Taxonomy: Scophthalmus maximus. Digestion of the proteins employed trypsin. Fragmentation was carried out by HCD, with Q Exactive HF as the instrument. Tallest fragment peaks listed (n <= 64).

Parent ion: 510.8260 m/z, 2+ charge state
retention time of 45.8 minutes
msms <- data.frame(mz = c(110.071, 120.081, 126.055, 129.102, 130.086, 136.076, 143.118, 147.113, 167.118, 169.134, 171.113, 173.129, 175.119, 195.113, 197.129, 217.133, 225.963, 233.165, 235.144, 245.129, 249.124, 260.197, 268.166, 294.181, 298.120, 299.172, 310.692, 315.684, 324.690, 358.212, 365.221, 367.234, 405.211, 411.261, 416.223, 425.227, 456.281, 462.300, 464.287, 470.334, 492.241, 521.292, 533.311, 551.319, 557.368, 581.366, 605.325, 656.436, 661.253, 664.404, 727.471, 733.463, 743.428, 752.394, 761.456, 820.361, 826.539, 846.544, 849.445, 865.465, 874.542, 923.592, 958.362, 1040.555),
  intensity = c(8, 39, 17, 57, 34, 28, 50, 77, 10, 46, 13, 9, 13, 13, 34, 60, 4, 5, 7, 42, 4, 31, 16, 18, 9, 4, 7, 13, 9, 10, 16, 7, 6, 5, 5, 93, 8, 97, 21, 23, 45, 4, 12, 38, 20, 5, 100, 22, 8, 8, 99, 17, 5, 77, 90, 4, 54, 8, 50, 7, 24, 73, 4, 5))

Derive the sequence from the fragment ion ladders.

The neutral mass of the precursor (m/z 510.8260, 2+) is 1019.637 Da.

The y ladder begins at 19.018 (water plus a proton) and is read from the C-terminus:
y1 147.113: +128.095 = K
y2 260.197: +113.084 = L/I
y4 470.334: +210.137 = maybe L/I + P; order not shown
y5 557.368: +87.034 = S
y6 656.436: +99.068 = V
y7 727.471: +71.035 = A
y8 826.539: +99.068 = V
y9 923.592: +97.053 = P
From the last y ion to the intact peptide (MH+): 97.05 = P

Beginning at a proton (1.007), read the b ions from the N-terminus:
b2 195.113: +194.106 = a mass that would fit P + P
b3 294.181: +99.068 = V
b4 365.221: +71.040 = A
b5 464.287: +99.066 = V
b6 551.319: +87.032 = S
b8 761.456: +210.137 = maybe L/I + P; order not shown
b9 874.542: +113.086 = L/I
(MH+ - H2O) less the final b ion: 128.09 = K

From these steps alone: PPVAVS[gap 210.137]LK. L stands for leucine or isoleucine, which have the same mass.

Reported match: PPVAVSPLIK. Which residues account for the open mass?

210.137 = PL (calculated 210.137)
The peptide's calculated mass is 1019.638 Da.

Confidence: very high, 99%
Explained peaks: 129.102 [y1-18] | 130.086 [y1-17] | 143.118 [internal-VA-28] | 147.113 [y1] | 167.118 [a2] | 169.134 [internal-PV-28] | 171.113 [internal-VA] | 195.113 [b2] | 197.129 [internal-PV] | 260.197 [y2] | 268.166 [internal-PVA] | 294.181 [b3] | 365.221 [b4] | 367.234 [internal-PVAV] | 411.261 [internal-SPLI] | 462.300 [y9(2+)] | 464.287 [b5] | 470.334 [y4] | 533.311 [b6-18] | 551.319 [b6] | 557.368 [y5] | 656.436 [y6] | 727.471 [y7] | 733.463 [a8] | 761.456 [b8] | 826.539 [y8] | 846.544 [a9] | 874.542 [b9] | 923.592 [y9]